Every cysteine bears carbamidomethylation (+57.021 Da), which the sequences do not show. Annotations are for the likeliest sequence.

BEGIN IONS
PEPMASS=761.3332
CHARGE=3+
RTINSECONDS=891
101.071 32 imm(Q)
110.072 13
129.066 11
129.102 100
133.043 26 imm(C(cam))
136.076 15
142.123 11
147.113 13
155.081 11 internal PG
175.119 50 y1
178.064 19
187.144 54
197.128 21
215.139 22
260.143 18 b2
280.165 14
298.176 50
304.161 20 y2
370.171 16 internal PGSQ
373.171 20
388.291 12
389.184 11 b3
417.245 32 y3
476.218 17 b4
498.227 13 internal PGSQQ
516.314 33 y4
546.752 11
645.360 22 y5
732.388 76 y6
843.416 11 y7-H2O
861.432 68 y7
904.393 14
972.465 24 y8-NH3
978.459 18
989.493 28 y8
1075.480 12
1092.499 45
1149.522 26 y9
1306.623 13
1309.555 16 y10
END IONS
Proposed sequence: MKESPGSQQCCQESEVLER
How sure: confident, 99%
Mods: only the fixed ones; Elemental formula: C89H148N28O36S3; Error: +0.2 ppm; Bonds covered: 13 of 18; Neutral mass: 2280.978 Da

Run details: Taxonomy: Homo sapiens. Sample conditions: material: peripheral blood mononuclear cells; treatment: inflammatory stimulation plus dexamethasone; extract: nuclear proteins; method: Q Exactive LC-MS/MS. The proteins were cleaved with trypsin. The fragments were produced by HCD.